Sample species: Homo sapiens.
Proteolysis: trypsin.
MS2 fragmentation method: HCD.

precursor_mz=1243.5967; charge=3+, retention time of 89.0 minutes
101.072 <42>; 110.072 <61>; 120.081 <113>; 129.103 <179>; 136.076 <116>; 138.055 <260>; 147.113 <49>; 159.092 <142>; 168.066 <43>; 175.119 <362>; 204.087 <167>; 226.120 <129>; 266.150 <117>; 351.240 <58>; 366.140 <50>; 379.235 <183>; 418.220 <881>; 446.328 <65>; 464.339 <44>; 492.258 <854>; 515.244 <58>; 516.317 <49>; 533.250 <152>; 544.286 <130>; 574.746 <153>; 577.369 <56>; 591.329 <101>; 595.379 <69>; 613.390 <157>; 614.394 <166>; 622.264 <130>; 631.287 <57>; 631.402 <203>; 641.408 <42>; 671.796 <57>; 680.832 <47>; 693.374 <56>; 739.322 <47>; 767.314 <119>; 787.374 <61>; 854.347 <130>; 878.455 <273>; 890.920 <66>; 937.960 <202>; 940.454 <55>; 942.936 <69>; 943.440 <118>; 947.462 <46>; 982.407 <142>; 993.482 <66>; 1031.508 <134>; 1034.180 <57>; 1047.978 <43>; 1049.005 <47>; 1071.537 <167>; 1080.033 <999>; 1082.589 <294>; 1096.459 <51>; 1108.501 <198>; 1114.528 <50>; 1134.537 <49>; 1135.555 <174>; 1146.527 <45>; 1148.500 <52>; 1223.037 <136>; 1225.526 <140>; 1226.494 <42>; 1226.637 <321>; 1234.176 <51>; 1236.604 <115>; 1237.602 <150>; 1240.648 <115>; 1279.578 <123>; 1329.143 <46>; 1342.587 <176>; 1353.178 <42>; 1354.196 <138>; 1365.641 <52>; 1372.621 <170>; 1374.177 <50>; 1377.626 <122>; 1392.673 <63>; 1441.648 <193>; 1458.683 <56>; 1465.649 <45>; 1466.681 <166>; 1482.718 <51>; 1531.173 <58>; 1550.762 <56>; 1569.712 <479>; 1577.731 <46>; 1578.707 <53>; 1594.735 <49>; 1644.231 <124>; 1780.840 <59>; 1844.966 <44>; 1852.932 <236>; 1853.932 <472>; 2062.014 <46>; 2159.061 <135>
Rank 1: WAEDQHSQGGFVVQPPALWQTEKDDWTVPYGR picked at isotope +1
Confidence: 90%
Not ruled out: none close
Modifications: none | Protein match: L-amino-acid oxidase (IL4I1, Q96RQ9) | Protein's organism: Homo sapiens | Observed mass: 3727.768 Da (M+1 peak) | Order not shown by the fragments: W1-H6, P16-A17, W26-T27, P29-G31
Labelled peaks: 1080.033 (y18++) | 492.258 (y4) | 1569.712 (b14) | 175.119 (y1) | 878.455 (y7) | 1108.501 (y9) | 1441.648 (b13) | 379.235 (int PPAL) | 1342.587 (b12) | 1135.555 (y19-NH3++) | 1466.681 (y12) | 1237.602 (y10 13C) | 982.407 (b8) | 159.092 (immonium W) | 2159.061 (y18) | 1031.508 (y17++) | 622.264 (b11++) | 854.347 (b7) | 226.120 (int QP) | 767.314 (b6) | 266.150 (int PPA) | 136.076 (immonium Y) | 1236.604 (y10) | 120.081 (immonium F) | 591.329 (y5) | 993.482 (y8) | 890.920 (y14++) | 110.072 (immonium H) | 1780.840 (y14) | 671.796 (b12++) | 693.374 (int PPALWQ) | 1365.641 (y11) | 1096.459 (b10) | 1594.735 (y13) | 739.322 (a6) | 1577.731 (y13-NH3) | 2062.014 (y17) | 947.462 (y15++) | 1226.494 (b11-NH3) | 101.072 (immonium Q)